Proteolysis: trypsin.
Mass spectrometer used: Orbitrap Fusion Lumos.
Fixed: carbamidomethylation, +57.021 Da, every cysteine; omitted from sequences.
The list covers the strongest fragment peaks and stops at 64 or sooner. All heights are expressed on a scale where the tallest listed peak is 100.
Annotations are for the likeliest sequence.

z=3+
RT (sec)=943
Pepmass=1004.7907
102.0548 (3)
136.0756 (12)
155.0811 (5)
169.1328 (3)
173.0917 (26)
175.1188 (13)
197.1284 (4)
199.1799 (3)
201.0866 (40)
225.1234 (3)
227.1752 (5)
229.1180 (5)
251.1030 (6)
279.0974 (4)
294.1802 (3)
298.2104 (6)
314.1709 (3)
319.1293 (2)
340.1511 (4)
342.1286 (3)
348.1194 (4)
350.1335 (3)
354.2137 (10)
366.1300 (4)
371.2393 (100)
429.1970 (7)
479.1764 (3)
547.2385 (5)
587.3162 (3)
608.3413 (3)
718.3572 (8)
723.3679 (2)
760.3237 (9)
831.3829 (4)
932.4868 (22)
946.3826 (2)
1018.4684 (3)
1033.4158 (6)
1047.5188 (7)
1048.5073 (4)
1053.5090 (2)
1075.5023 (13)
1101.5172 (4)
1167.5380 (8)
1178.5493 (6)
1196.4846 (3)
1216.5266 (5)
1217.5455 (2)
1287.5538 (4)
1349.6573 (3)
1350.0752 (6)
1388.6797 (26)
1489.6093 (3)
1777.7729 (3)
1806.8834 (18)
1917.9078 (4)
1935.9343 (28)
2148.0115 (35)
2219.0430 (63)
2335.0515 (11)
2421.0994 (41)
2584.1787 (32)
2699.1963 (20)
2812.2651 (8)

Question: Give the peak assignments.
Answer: {"175.1188": "y1 +R", "371.2393": "y3 +PV", "587.3162": "y5 +TD", "718.3572": "y6 +M", "932.4868": "y8 +TL", "1047.5188": "y9 +D", "1178.5493": "y10 +M", "1388.6797": "y12 +PL", "1806.8834": "y15 +FRD", "1935.9343": "y16 +E", "2148.0115": "y18 +PD", "2219.0430": "y19 +A", "1167.5380": "y20++ +D", "2421.0994": "y21 +S", "2584.1787": "y22 +Y", "2699.1963": "y23 +D", "2812.2651": "y24 +I", "201.0866": "b2 +AE", "314.1709": "b3 +I", "429.1970": "b4 +D", "354.2137": "y3-NH3", "1917.9078": "y16-H2O", "1101.5172": "y19-NH3++", "173.0917": "a2", "169.1328": "internal PV-CO", "197.1284": "internal PV", "229.1180": "internal ID", "251.1030": "internal YS", "279.0974": "internal DY", "342.1286": "internal PDE", "348.1194": "internal MDT", "366.1300": "internal DYS", "760.3237": "internal PDEFRD", "102.0548": "imm. E", "136.0756": "imm. Y"}

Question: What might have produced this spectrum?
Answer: {"AEIDYSDAPDEFRDPLMDTLMTDPVR": "99%"}

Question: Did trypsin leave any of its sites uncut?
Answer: The count is 1, after R13.

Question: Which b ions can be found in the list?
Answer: b2, b3 and b4.